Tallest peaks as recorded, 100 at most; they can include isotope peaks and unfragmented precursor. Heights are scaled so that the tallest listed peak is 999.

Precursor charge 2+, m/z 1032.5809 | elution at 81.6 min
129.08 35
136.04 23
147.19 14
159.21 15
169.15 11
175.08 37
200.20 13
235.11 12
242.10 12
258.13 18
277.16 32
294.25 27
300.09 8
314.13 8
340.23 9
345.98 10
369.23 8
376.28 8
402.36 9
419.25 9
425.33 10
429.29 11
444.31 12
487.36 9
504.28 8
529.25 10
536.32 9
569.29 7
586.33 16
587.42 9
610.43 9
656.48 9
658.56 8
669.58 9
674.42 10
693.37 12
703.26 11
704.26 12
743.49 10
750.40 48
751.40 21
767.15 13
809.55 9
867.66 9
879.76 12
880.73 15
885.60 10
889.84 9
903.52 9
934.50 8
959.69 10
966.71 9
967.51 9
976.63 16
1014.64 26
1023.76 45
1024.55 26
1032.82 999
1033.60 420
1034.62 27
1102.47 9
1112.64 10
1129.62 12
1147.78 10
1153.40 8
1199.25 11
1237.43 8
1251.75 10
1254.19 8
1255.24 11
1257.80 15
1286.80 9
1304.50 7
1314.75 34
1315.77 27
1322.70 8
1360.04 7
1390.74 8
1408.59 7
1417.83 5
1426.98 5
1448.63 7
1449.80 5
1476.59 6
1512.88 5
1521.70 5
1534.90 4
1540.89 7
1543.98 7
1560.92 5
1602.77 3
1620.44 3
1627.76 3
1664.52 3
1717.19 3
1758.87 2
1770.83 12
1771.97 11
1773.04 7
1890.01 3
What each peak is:
- 175.08: y1 +R
- 419.25: y3 +LM
- 750.40: y6 +AFI
- 1390.74: y13
- 1560.92: y15 +GI
- 1770.83: y17 +PI
- 294.25: b2 +HR
- 504.28: b4 +PI
- 674.42: b6 +GI
- 1314.75: b13
- 767.15: b15 2+ +AF
- 1758.87: b17 +IL
- 1890.01: b18 +M
- 277.16: b2-NH3
- 487.36: b4-NH3
- 656.48: b6-H2O
- 1627.76: b16-H2O
- 1023.76: parent-H2O 2+
- 751.40: y6 13C
- 1771.97: y17 13C
Candidate: HRPIGIGVQGLADAFILMR [secure, 99%]
PTMs: none
Matched intensity: 13%
Cleavages seen: 8 of 18
From protein: Ribonucleoside-diphosphate reductase large subunit (RRM1, P23921)
Taxon: Homo sapiens
Neutral mass: 2063.147 Da

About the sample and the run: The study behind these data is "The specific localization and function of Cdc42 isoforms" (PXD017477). The origin of the sample is Homo sapiens. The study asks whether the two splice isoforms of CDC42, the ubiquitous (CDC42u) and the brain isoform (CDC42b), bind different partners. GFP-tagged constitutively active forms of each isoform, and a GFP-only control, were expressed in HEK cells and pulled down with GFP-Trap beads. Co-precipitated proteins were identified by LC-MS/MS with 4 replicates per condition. Conditions of this sample: strain: HEK; material: cell lysate; extract: GFP-Trap immunoprecipitation, on-bead trypsin/LysC digest; time: 2 days after transfection. Enzymatic digestion was performed using trypsin. Peptides were fragmented with HCD and the spectra were recorded on Orbitrap Fusion. Fragment tolerance: 0.5 m/z.